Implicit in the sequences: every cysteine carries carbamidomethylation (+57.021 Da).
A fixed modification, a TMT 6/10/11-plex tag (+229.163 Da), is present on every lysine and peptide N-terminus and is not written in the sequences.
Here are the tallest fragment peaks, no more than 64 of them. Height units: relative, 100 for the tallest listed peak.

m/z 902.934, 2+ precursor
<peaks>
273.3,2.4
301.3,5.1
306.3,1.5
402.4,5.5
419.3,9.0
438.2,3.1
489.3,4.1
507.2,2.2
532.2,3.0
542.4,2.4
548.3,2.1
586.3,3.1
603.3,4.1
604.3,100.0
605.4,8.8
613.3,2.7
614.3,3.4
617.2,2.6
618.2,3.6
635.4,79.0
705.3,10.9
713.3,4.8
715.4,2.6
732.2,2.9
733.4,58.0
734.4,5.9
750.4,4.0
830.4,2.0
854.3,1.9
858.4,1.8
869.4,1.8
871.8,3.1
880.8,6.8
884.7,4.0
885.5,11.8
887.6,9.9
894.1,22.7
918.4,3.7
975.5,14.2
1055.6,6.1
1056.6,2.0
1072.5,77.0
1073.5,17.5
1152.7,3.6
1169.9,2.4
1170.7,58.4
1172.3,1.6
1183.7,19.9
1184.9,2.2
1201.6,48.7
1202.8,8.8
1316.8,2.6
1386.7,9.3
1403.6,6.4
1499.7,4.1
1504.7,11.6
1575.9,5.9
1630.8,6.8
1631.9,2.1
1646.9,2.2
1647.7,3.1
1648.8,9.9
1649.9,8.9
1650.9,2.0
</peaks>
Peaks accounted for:
306.3  y_2
419.3  y_3
548.3  y_4
635.4  y_5
750.4  y_6
918.4  y_8
975.5  y_9
1072.5  y_10
1201.6  y_11
1316.8  y_12
1403.6  y_13
1504.7  y_14
301.3  b_1
489.3  b_3
604.3  b_4
733.4  b_5
830.4  b_6
887.6  b_7
1170.7  b_10
1386.7  b_12
1499.7  b_13
1630.8  b_14
1183.7  y_11-H2O
586.3  b_4-H2O
715.4  b_5-H2O
1152.7  b_10-H2O
273.3  a_1
705.3  a_5
894.1  p-H2O²⁺
605.4  b_4 isotope
734.4  b_5 isotope
1073.5  y_10 isotope
1184.9  y_11-H2O isotope
1202.8  y_11 isotope
1631.9  b_14 isotope
Putative IDs:
1. ATSDEPGPADSEIMR | 0.99
Molecular formula: C71[13C]4H122N19[15N]O29S
Calculated mass: 1803.8512 Da
Intensity explained: 84%
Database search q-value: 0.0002
Source protein: Epsin (PAPYR_635, A0ABQ8UU48)
Species: Paratrimastix pyriformis
Observed mass: 1803.853 Da

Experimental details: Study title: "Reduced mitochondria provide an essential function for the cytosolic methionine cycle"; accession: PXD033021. This one is from Paratrimastix pyriformis. Sample details: material: cells; tmt channels: differential centrifugation subcellular fractions (LOPIT). The digesting enzyme was trypsin. Fragmentation: CID; instrument: Orbitrap Fusion. Low-resolution MS/MS; allow 0.5 m/z on fragment masses.